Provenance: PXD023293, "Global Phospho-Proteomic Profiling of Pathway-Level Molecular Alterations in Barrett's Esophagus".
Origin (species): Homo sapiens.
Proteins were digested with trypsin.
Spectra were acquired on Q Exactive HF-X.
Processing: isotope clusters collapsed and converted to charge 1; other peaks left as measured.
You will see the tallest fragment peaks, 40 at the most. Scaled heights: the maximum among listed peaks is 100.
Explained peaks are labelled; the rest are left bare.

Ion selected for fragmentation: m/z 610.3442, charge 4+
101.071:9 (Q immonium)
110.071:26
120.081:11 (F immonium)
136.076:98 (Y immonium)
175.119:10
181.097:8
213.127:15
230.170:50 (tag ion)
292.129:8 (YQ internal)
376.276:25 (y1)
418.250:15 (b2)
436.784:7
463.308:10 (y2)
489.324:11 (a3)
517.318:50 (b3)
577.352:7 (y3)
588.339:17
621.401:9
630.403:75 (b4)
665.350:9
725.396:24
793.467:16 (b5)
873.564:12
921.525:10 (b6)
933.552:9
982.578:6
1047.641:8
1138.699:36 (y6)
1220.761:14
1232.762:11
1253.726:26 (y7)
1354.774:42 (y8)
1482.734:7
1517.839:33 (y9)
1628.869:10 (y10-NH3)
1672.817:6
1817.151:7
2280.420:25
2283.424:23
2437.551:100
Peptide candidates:
1. [TMT6plex]-TSVLYQYTDGK[TMT6plex]FNSK[TMT6plex] (99%)
Calculated mass: 2437.3462 Da
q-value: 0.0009
Protein's organism: Homo sapiens
Measured neutral mass: 2437.348 Da